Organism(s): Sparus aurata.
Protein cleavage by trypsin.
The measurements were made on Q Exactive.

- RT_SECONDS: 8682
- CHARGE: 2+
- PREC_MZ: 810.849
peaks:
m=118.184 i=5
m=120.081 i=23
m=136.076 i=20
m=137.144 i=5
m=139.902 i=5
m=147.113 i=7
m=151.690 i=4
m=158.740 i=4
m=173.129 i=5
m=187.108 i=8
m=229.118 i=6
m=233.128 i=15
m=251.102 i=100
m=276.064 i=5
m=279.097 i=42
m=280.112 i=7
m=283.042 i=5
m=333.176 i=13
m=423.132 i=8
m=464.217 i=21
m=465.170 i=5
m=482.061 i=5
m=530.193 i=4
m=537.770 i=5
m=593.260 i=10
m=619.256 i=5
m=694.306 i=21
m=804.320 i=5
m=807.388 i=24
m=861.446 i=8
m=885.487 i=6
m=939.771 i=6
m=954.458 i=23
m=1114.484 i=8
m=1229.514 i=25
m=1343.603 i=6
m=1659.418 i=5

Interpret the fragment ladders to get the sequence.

The 2+ precursor ion, m/z 810.849, has neutral mass 1619.683 Da.

y series from the C-terminal end, starting value H2O + H+ (19.018):
y1 147.113: +128.095 = K
y(n) 333.176: +186.063 = maybe W, or A + D, or E + G; order not shown
y(n) 464.217: +131.041 = M
y(n) 593.260: +129.043 = E
y(n) 694.306: +101.046 = T
y(n) 807.388: +113.082 = L/I
y(n) 954.458: +147.070 = F
y(n) 1114.484: +160.026 = C(+57.02)
y(n) 1229.514: +115.030 = D
Gap between the last y ion and the whole peptide (MH+): 391.18 = a gap (residues unknown)

Result: <gap 391.18>DC(cam)FLTEM<gap 186.063>K, incomplete where a mass is shown. Mass does not tell L from I, so L stands for either.

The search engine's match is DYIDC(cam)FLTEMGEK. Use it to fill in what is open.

391.18 = DYI (calculated 391.174)
186.063 = GE (calculated 186.064)
Its calculated mass is 1619.685 Da, and the precursor gives 1619.683.

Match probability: 99%
Fragment matches: immonium F = 120.081, immonium Y = 136.076, y1 = 147.113, int. ID = 229.118, a2 = 251.102, int. DC(cam) = 276.064, b2 = 279.097, y3 = 333.176, int. DC(cam)F = 423.132, y4 = 464.217, y5 = 593.260, y6 = 694.306, y7 = 807.388, y8 = 954.458, y9 = 1114.484, y10 = 1229.514